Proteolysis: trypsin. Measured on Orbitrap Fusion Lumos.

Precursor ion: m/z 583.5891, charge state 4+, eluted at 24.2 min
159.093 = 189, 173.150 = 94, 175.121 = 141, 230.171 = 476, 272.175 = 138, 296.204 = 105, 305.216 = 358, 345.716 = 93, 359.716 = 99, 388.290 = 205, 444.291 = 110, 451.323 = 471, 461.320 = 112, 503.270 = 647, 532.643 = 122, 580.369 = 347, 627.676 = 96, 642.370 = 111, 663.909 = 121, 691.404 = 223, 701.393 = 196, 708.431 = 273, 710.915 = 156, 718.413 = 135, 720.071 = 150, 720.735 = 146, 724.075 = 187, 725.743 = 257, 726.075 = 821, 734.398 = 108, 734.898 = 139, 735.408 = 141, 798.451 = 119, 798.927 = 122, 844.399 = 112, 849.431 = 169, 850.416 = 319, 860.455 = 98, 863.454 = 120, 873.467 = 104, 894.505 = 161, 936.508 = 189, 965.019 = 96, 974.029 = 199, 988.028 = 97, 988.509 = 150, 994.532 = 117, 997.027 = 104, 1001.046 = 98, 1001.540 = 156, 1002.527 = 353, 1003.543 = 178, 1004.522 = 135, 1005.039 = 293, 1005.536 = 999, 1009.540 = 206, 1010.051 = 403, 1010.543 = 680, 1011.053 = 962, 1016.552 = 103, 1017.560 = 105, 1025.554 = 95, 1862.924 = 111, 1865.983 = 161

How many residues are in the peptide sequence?
Residues: 11.

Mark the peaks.
451.323 (y1 +K[TMTpro]) | 580.369 (y2 +E) | 708.431 (y3 +Q) | 894.505 (y4 +W) | 663.909 (y5(2+) +K[TMTpro]) | 461.320 (b1 +[TMTpro]-R) | 718.413 (b3 +QE) | 359.716 (b3(2+)) | 1005.536 (b6 +TAD) | 503.270 (b6(2+)) | 627.676 (b10(3+)) | 691.404 (y3-NH3) | 345.716 (y3-H2O(2+)) | 798.451 (y8-H2O(2+)) | 701.393 (b3-NH3) | 988.509 (b6-NH3) | 710.915 (b7-NH3(2+)) | 159.093 (W immonium) | 305.216 (whole tag)

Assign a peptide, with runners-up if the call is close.
[TMTpro]-RQETADK[TMTpro]WQEK[TMTpro] (prob. 0.99)

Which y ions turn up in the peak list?
y1, y2, y3, y4 and y5.

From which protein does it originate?
Spectrin beta chain (Sptbn2, Q68FG2), residues 1995 to 2005.